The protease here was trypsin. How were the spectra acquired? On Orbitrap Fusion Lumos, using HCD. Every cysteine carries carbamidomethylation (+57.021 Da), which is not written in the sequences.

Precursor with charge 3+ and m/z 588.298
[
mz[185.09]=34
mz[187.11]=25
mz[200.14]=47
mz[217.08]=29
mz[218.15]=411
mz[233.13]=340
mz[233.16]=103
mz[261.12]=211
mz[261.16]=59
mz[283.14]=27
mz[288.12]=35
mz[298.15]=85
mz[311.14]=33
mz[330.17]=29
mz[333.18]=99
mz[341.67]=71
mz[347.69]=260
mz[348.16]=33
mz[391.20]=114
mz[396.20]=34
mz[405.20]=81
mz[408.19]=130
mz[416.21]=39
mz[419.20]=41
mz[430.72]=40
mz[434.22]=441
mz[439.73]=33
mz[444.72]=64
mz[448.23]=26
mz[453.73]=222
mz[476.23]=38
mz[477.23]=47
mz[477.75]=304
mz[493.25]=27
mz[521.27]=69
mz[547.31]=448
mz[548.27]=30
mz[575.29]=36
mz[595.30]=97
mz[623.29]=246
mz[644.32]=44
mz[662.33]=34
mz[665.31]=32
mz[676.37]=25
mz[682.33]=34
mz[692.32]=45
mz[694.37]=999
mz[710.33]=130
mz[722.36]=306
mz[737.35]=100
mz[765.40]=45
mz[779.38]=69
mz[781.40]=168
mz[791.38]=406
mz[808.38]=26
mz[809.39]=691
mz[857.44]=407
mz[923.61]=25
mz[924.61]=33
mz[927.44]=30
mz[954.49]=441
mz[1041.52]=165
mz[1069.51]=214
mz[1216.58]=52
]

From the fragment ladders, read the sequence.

Charge 3+ and m/z 588.298 put the neutral mass of the precursor at 1761.872 Da.

y ladder (C-terminus first), start = water + proton (19.018):
y2 218.15: +199.13 = possibly A + K (order not shown)
y3 333.18: +115.03 = D
y4 434.22: +101.04 = T
y5 547.31: +113.09 = L/I
y6 694.37: +147.06 = F
y7 857.44: +163.07 = Y
y8 954.49: +97.05 = P
y9 1041.52: +87.03 = S
Intact peptide (MH+) less the final y ion: 721.36 = a stretch of undetermined residues

The b series goes from the N-terminus, and its starting value is a proton (1.007):
b? 419.20: +418.19 = a stretch of undetermined residues
b? 476.23: +57.03 = G
b? 623.29: +147.06 = F
b? 722.36: +99.07 = V
b? 809.39: +87.03 = S
b? 1069.51: +260.12 = possibly L/I + M(+15.99), or P + Y (order not shown)
b? 1216.58: +147.07 = F

Result: {418.19}GFVSPYFLTD{199.13}, incomplete where a mass is shown. I and L are not distinguished.

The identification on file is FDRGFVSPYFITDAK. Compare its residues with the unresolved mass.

FDR weighs 418.196, for the gap of 418.19.
AK weighs 199.132, for the gap of 199.13.
Peptide mass: 1761.873 Da (calculated).

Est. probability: 0.99
Identified fragments: y2 (218.15) | y3 (333.18) | y4 (434.22) | y5 (547.31) | y6 (694.37) | y7 (857.44) | y8 (954.49) | y8^2 (477.75) | y9 (1041.52) | y9^2 (521.27) | b3 (419.20) | b4 (476.23) | b5 (623.29) | b6 (722.36) | b7 (809.39) | b7^2 (405.20) | b8^2 (453.73) | b9 (1069.51) | b10 (1216.58) | y2-H2O (200.14) | y4-H2O (416.21) | y6-H2O (676.37) | b7-H2O (791.38) | b7-H2O^2 (396.20) | b8-H2O^2 (444.72) | a4 (448.23) | a5 (595.30) | a7 (781.40) | int SP (185.09) | int VS (187.11) | int TD (217.08) | int PY-CO (233.13) | int FI-CO (233.16) | int PY (261.12) | int FI (261.16) | int YF-CO (283.14) | int TDA (288.12) | int YF (311.14) | int ITD (330.17) | int SPY (348.16) | int PYF (408.19) | int FITD (477.23) | int PYFITD (737.35)